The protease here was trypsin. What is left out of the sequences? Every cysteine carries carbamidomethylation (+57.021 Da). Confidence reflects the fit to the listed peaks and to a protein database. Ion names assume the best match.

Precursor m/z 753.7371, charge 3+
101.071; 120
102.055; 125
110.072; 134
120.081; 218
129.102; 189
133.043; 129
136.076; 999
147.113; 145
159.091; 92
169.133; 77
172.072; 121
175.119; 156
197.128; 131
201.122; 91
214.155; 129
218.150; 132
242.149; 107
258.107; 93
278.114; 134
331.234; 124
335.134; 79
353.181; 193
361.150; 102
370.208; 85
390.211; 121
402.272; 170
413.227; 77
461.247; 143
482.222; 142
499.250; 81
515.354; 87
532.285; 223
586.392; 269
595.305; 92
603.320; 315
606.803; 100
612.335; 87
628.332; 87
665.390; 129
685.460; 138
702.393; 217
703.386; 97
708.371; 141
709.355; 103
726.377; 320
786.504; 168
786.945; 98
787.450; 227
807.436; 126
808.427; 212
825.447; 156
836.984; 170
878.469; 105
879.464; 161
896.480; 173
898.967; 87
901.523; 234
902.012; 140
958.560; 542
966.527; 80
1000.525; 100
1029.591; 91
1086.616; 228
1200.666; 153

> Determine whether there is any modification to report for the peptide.
None to report.

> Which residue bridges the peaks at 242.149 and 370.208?
Peak-to-peak difference 128.059; matches glutamine (Q), residue mass 128.059.

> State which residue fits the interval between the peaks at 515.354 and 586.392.
The match is alanine (A): gap 71.038, residue mass 71.037.

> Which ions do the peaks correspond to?
a1 (101.071) | imm E (102.055) | y1-H2O (129.102) | imm Y (136.076) | y1 (147.113) | internal NG (172.072) | y2-NH3 (201.122) | a2 (214.155) | y2 (218.150) | b2 (242.149) | internal QE (258.107) | internal YN (278.114) | y3 (331.234) | internal YNG (335.134) | b3-NH3 (353.181) | b3 (370.208) | y4 (402.272) | b4-NH3 (482.222) | b4 (499.250) | y5 (515.354) | y6 (586.392) | b5-NH3 (595.305) | b5 (612.335) | y7 (685.460) | b6-H2O (708.371) | b6-NH3 (709.355) | b6 (726.377) | y8 (786.504) | b7-H2O (807.436) | b7-NH3 (808.427) | b7 (825.447) | b8-H2O (878.469) | b8-NH3 (879.464) | b8 (896.480) | y9 (901.523) | y10 (958.560) | y20-H2O 2+ (1000.525) | y11 (1029.591) | y12 (1086.616) | y13 (1200.666)

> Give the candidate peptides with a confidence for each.
QLQELNVAYNGAGDTVALALAK [very strong]

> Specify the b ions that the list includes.
b2, b3, b4, b5, b6, b7 and b8.

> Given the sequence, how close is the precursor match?
That is an error of -0.5 ppm, since the calculated m/z is 753.7375.